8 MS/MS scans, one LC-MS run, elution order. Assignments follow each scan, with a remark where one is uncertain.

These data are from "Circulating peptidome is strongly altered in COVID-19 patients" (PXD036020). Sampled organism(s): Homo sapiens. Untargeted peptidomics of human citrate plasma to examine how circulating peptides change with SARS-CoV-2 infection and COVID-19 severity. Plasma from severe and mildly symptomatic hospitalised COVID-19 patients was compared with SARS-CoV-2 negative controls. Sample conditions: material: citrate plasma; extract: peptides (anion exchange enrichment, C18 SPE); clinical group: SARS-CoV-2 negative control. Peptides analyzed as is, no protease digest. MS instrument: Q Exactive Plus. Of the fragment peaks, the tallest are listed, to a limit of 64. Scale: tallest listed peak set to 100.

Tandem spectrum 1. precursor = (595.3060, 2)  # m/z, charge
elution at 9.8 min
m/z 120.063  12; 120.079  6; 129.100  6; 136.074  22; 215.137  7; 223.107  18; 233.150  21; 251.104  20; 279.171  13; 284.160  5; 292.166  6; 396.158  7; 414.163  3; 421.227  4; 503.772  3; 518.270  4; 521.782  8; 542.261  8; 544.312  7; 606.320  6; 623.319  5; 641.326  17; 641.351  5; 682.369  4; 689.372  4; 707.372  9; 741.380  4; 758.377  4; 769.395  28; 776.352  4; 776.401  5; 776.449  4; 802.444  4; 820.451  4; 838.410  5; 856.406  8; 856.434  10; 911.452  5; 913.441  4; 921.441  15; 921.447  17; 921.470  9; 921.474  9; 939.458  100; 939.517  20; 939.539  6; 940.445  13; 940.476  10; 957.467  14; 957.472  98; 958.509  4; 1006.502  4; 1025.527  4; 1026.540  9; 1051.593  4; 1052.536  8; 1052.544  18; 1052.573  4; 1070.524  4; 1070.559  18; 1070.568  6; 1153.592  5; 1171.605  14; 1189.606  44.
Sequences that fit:
  YSYKVQSTIT [strong]
Bond coverage: 9 of 9
Observed mass: 1188.597 Da
Stretches of unproven order: none
Peak identities:
m/z 120.063  12 <y1>; 120.079  6 <none>; 129.100  6 <none>; 136.074  22 <imm Y>; 215.137  7 <y2-H2O>; 223.107  18 <a2>; 233.150  21 <y2>; 251.104  20 <b2>; 279.171  13 <none>; 284.160  5 <none>; 292.166  6 <internal-YK>; 396.158  7 <b3-H2O>; 414.163  3 <b3>; 421.227  4 <y4>; 503.772  3 <none>; 518.270  4 <none>; 521.782  8 <none>; 542.261  8 <b4>; 544.312  7 <none>; 606.320  6 <none>; 623.319  5 <b5-H2O>; 641.326  17 <b5>; 641.351  5 <none>; 682.369  4 <none>; 689.372  4 <none>; 707.372  9 <none>; 741.380  4 <none>; 758.377  4 <none>; 769.395  28 <b6>; 776.352  4 <none>; 776.401  5 <none>; 776.449  4 <y7>; 802.444  4 <none>; 820.451  4 <none>; 838.410  5 <b7-H2O>; 856.406  8 <none>; 856.434  10 <b7>; 911.452  5 <none>; 913.441  4 <none>; 921.441  15 <none>; 921.447  17 <none>; 921.470  9 <none>; 921.474  9 <none>; 939.458  100 <b8-H2O>; 939.517  20 <y8>; 939.539  6 <none>; 940.445  13 <b8-NH3>; 940.476  10 <none>; 957.467  14 <b8>; 957.472  98 <none>; 958.509  4 <none>; 1006.502  4 <none>; 1025.527  4 <none>; 1026.540  9 <y9>; 1051.593  4 <none>; 1052.536  8 <none>; 1052.544  18 <b9-H2O>; 1052.573  4 <none>; 1070.524  4 <none>; 1070.559  18 <b9>; 1070.568  6 <none>; 1153.592  5 <none>; 1171.605  14 <none>; 1189.606  44 <p>.

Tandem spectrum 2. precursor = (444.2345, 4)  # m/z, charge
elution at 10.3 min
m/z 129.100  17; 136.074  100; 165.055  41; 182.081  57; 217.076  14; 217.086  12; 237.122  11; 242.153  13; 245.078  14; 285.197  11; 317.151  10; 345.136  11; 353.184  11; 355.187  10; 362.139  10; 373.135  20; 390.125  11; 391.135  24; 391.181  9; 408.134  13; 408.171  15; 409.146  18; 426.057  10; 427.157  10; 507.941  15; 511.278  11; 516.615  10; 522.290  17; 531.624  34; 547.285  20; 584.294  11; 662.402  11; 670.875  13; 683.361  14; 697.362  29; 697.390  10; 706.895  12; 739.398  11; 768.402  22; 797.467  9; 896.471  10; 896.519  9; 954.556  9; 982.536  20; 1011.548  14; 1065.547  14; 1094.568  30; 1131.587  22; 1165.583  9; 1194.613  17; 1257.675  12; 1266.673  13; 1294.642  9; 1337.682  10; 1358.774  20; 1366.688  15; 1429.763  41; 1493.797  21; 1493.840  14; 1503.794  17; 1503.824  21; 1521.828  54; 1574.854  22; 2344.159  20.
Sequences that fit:
  KVGPEADKYRLTYAY [strong]
Bond coverage: 7 of 14
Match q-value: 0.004
Protein match: Fibrinogen gamma chain (FGG, P02679)
Observed mass: 1772.909 Da
Stretches of unproven order: K1-G3, P4-E5, A6-D7, K8-L11
Peak identities:
m/z 129.100  17 <none>; 136.074  100 <imm Y>; 165.055  41 <none>; 182.081  57 <y1>; 217.076  14 <none>; 217.086  12 <none>; 237.122  11 <none>; 242.153  13 <none>; 245.078  14 <none>; 285.197  11 <b3>; 317.151  10 <none>; 345.136  11 <none>; 353.184  11 <none>; 355.187  10 <none>; 362.139  10 <none>; 373.135  20 <none>; 390.125  11 <none>; 391.135  24 <none>; 391.181  9 <none>; 408.134  13 <none>; 408.171  15 <none>; 409.146  18 <none>; 426.057  10 <none>; 427.157  10 <none>; 507.941  15 <b13+++>; 511.278  11 <b5>; 516.615  10 <none>; 522.290  17 <none>; 531.624  34 <b14+++>; 547.285  20 <none>; 584.294  11 <none>; 662.402  11 <none>; 670.875  13 <b12-H2O++>; 683.361  14 <none>; 697.362  29 <b7>; 697.390  10 <none>; 706.895  12 <none>; 739.398  11 <none>; 768.402  22 <y6-H2O>; 797.467  9 <none>; 896.471  10 <none>; 896.519  9 <none>; 954.556  9 <none>; 982.536  20 <none>; 1011.548  14 <none>; 1065.547  14 <none>; 1094.568  30 <none>; 1131.587  22 <none>; 1165.583  9 <none>; 1194.613  17 <none>; 1257.675  12 <b11>; 1266.673  13 <none>; 1294.642  9 <none>; 1337.682  10 <none>; 1358.774  20 <b12>; 1366.688  15 <none>; 1429.763  41 <none>; 1493.797  21 <none>; 1493.840  14 <none>; 1503.794  17 <b13-H2O>; 1503.824  21 <none>; 1521.828  54 <b13>; 1574.854  22 <b14-H2O>; 2344.159  20 <none>.

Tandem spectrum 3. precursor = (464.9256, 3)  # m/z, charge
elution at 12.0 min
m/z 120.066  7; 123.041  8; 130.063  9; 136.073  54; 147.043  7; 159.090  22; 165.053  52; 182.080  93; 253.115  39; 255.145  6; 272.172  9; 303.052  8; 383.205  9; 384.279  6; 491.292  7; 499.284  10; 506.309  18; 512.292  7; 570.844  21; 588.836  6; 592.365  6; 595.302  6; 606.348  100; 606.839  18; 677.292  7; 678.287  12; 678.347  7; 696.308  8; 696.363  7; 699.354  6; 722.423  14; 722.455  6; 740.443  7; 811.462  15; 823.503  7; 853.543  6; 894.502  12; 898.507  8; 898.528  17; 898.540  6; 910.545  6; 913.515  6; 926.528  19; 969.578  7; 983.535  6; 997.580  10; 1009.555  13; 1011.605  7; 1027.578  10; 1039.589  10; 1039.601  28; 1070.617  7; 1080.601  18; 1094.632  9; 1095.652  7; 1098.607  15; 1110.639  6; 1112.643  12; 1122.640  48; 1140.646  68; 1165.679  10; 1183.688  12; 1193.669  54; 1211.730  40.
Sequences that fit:
  VKRAPSTWLTAY [strong]
Bond coverage: 6 of 11
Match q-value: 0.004
Protein match: Complement C3 (C3, P01024)
Observed mass: 1391.755 Da
Stretches of unproven order: V1-R3, A4-T7
Peak identities:
m/z 120.066  7 <none>; 123.041  8 <none>; 130.063  9 <none>; 136.073  54 <imm Y>; 147.043  7 <none>; 159.090  22 <imm W>; 165.053  52 <none>; 182.080  93 <y1>; 253.115  39 <y2>; 255.145  6 <none>; 272.172  9 <none>; 303.052  8 <none>; 383.205  9 <none>; 384.279  6 <b3>; 491.292  7 <none>; 499.284  10 <none>; 506.309  18 <none>; 512.292  7 <none>; 570.844  21 <none>; 588.836  6 <none>; 592.365  6 <none>; 595.302  6 <none>; 606.348  100 <b11++>; 606.839  18 <none>; 677.292  7 <none>; 678.287  12 <none>; 678.347  7 <none>; 696.308  8 <none>; 696.363  7 <none>; 699.354  6 <none>; 722.423  14 <b7-H2O>; 722.455  6 <none>; 740.443  7 <b7>; 811.462  15 <none>; 823.503  7 <none>; 853.543  6 <none>; 894.502  12 <none>; 898.507  8 <none>; 898.528  17 <a8>; 898.540  6 <none>; 910.545  6 <none>; 913.515  6 <none>; 926.528  19 <b8>; 969.578  7 <none>; 983.535  6 <none>; 997.580  10 <none>; 1009.555  13 <none>; 1011.605  7 <a9>; 1027.578  10 <none>; 1039.589  10 <none>; 1039.601  28 <b9>; 1070.617  7 <none>; 1080.601  18 <none>; 1094.632  9 <none>; 1095.652  7 <none>; 1098.607  15 <none>; 1110.639  6 <none>; 1112.643  12 <none>; 1122.640  48 <b10-H2O>; 1140.646  68 <b10>; 1165.679  10 <none>; 1183.688  12 <none>; 1193.669  54 <b11-H2O>; 1211.730  40 <none>.

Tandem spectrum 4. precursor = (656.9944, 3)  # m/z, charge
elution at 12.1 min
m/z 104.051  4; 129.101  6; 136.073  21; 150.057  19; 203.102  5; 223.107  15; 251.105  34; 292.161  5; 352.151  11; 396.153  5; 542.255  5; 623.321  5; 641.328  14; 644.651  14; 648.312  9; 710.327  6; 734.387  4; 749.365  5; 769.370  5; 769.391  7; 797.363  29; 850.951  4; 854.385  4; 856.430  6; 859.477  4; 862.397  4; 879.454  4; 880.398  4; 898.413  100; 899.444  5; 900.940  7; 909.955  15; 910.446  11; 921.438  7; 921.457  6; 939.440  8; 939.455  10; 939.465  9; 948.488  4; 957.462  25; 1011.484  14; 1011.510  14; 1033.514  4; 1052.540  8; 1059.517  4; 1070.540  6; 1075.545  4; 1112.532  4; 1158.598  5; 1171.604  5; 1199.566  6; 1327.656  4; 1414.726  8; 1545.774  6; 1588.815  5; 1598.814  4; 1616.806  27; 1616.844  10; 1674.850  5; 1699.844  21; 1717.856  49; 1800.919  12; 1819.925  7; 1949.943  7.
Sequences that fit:
  NMGTLPRSLYSTSPRGTM [weak]
Observed mass: 1967.961 Da
Peak identities:
m/z 104.051  4 <imm M>; 129.101  6 <none>; 136.073  21 <imm Y>; 150.057  19 <y1>; 203.102  5 <none>; 223.107  15 <none>; 251.105  34 <y2>; 292.161  5 <none>; 352.151  11 <none>; 396.153  5 <none>; 542.255  5 <none>; 623.321  5 <none>; 641.328  14 <none>; 644.651  14 <none>; 648.312  9 <y6>; 710.327  6 <none>; 734.387  4 <none>; 749.365  5 <y7>; 769.370  5 <none>; 769.391  7 <none>; 797.363  29 <none>; 850.951  4 <none>; 854.385  4 <none>; 856.430  6 <none>; 859.477  4 <none>; 862.397  4 <none>; 879.454  4 <none>; 880.398  4 <none>; 898.413  100 <none>; 899.444  5 <none>; 900.940  7 <none>; 909.955  15 <none>; 910.446  11 <b17++>; 921.438  7 <none>; 921.457  6 <none>; 939.440  8 <none>; 939.455  10 <none>; 939.465  9 <none>; 948.488  4 <none>; 957.462  25 <none>; 1011.484  14 <none>; 1011.510  14 <none>; 1033.514  4 <none>; 1052.540  8 <none>; 1059.517  4 <none>; 1070.540  6 <none>; 1075.545  4 <none>; 1112.532  4 <y10>; 1158.598  5 <none>; 1171.604  5 <none>; 1199.566  6 <y11>; 1327.656  4 <none>; 1414.726  8 <none>; 1545.774  6 <none>; 1588.815  5 <none>; 1598.814  4 <none>; 1616.806  27 <none>; 1616.844  10 <none>; 1674.850  5 <none>; 1699.844  21 <none>; 1717.856  49 <none>; 1800.919  12 <none>; 1819.925  7 <b17>; 1949.943  7 <none>.

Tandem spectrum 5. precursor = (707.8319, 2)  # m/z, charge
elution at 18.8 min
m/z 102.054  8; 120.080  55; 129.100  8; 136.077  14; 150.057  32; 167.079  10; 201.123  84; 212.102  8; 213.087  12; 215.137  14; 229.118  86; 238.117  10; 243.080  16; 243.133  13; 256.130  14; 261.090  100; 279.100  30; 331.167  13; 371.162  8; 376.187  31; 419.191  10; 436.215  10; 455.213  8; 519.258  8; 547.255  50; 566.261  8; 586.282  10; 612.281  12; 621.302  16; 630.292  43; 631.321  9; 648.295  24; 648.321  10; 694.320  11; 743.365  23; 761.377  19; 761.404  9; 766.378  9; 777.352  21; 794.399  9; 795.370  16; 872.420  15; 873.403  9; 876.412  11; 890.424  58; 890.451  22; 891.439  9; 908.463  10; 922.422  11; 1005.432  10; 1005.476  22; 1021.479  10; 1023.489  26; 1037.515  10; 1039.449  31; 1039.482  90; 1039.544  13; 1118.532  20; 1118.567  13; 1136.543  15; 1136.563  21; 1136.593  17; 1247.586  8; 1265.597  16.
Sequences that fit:
  DIFPGTYQTLEM [very strong]
Bond coverage: 7 of 11
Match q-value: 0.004
Protein match: Ceruloplasmin (CP, P00450)
Observed mass: 1413.649 Da
Stretches of unproven order: D1-I2, P4-Y7
Peak identities:
m/z 102.054  8 <imm E>; 120.080  55 <imm F>; 129.100  8 <none>; 136.077  14 <imm Y>; 150.057  32 <y1>; 167.079  10 <none>; 201.123  84 <a2>; 212.102  8 <none>; 213.087  12 <none>; 215.137  14 <internal-TL>; 229.118  86 <b2>; 238.117  10 <internal-PGT-H2O>; 243.080  16 <none>; 243.133  13 <internal-LE>; 256.130  14 <internal-PGT>; 261.090  100 <y2-H2O>; 279.100  30 <y2>; 331.167  13 <none>; 371.162  8 <none>; 376.187  31 <b3>; 419.191  10 <internal-PGTY>; 436.215  10 <none>; 455.213  8 <none>; 519.258  8 <none>; 547.255  50 <none>; 566.261  8 <none>; 586.282  10 <none>; 612.281  12 <none>; 621.302  16 <y5>; 630.292  43 <none>; 631.321  9 <none>; 648.295  24 <internal-PGTYQT>; 648.321  10 <none>; 694.320  11 <none>; 743.365  23 <none>; 761.377  19 <none>; 761.404  9 <none>; 766.378  9 <none>; 777.352  21 <none>; 794.399  9 <none>; 795.370  16 <none>; 872.420  15 <none>; 873.403  9 <none>; 876.412  11 <none>; 890.424  58 <none>; 890.451  22 <none>; 891.439  9 <none>; 908.463  10 <none>; 922.422  11 <b8>; 1005.432  10 <none>; 1005.476  22 <b9-H2O>; 1021.479  10 <y9-H2O>; 1023.489  26 <b9>; 1037.515  10 <none>; 1039.449  31 <none>; 1039.482  90 <y9>; 1039.544  13 <none>; 1118.532  20 <none>; 1118.567  13 <b10-H2O>; 1136.543  15 <none>; 1136.563  21 <b10>; 1136.593  17 <none>; 1247.586  8 <b11-H2O>; 1265.597  16 <b11>.

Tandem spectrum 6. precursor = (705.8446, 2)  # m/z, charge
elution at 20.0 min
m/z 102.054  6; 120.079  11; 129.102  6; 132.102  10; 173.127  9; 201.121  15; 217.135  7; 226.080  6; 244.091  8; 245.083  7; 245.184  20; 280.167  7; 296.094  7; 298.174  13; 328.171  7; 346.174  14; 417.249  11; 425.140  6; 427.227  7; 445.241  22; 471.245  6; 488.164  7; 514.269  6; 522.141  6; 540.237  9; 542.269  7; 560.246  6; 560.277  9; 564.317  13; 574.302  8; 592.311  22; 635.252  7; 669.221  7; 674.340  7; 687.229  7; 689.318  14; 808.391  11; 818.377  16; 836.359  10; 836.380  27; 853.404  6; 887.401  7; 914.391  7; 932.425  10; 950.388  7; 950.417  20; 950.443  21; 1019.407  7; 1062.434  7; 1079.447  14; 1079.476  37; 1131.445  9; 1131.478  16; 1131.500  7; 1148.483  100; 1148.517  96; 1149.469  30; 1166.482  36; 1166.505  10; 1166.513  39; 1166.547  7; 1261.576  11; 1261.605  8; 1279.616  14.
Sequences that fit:
  FPTVFDENESLL [strong]
Bond coverage: 9 of 11
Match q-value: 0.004
Protein match: Ceruloplasmin (CP, P00450)
Observed mass: 1409.675 Da
Stretches of unproven order: F1-P2, D6-E7
Peak identities:
m/z 102.054  6 <imm E>; 120.079  11 <imm F>; 129.102  6 <none>; 132.102  10 <y1>; 173.127  9 <internal-TV-CO>; 201.121  15 <internal-TV>; 217.135  7 <a2>; 226.080  6 <internal-EN-H2O>; 244.091  8 <internal-EN>; 245.083  7 <none>; 245.184  20 <y2>; 280.167  7 <internal-PTV-H2O>; 296.094  7 <none>; 298.174  13 <internal-PTV>; 328.171  7 <b3-H2O>; 346.174  14 <b3>; 417.249  11 <a4>; 425.140  6 <none>; 427.227  7 <b4-H2O>; 445.241  22 <b4>; 471.245  6 <none>; 488.164  7 <internal-DENE>; 514.269  6 <none>; 522.141  6 <none>; 540.237  9 <none>; 542.269  7 <none>; 560.246  6 <none>; 560.277  9 <none>; 564.317  13 <a5>; 574.302  8 <b5-H2O>; 592.311  22 <b5>; 635.252  7 <none>; 669.221  7 <none>; 674.340  7 <none>; 687.229  7 <none>; 689.318  14 <b6-H2O>; 808.391  11 <none>; 818.377  16 <b7-H2O>; 836.359  10 <none>; 836.380  27 <b7>; 853.404  6 <none>; 887.401  7 <none>; 914.391  7 <none>; 932.425  10 <b8-H2O>; 950.388  7 <none>; 950.417  20 <b8>; 950.443  21 <none>; 1019.407  7 <none>; 1062.434  7 <b9-NH3>; 1079.447  14 <none>; 1079.476  37 <b9>; 1131.445  9 <none>; 1131.478  16 <none>; 1131.500  7 <none>; 1148.483  100 <b10-H2O>; 1148.517  96 <none>; 1149.469  30 <b10-NH3>; 1166.482  36 <none>; 1166.505  10 <b10>; 1166.513  39 <none>; 1166.547  7 <y10>; 1261.576  11 <b11-H2O>; 1261.605  8 <none>; 1279.616  14 <none>.

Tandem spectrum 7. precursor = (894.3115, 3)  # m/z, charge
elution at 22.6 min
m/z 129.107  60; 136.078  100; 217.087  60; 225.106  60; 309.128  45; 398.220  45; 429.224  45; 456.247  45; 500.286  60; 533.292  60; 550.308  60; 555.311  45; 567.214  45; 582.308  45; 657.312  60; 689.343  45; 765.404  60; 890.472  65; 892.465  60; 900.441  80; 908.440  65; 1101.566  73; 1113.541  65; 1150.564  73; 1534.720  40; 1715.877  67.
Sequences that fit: no reliable match
Observed mass: 2679.913 Da

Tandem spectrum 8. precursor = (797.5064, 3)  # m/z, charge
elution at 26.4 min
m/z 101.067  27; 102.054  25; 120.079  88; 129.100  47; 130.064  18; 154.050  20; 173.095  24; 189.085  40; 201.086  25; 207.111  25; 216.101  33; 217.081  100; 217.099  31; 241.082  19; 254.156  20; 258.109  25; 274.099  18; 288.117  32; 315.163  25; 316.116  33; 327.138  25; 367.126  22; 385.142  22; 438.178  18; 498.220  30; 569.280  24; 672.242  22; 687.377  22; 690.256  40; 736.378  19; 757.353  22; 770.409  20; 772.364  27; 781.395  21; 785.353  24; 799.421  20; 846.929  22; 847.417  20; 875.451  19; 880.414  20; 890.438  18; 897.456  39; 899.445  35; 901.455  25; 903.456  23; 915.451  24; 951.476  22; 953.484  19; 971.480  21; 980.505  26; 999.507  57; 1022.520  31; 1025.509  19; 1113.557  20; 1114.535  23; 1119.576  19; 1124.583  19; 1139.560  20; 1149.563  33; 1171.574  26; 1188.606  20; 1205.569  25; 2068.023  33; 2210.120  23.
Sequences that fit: no confident match
Observed mass: 2389.497 Da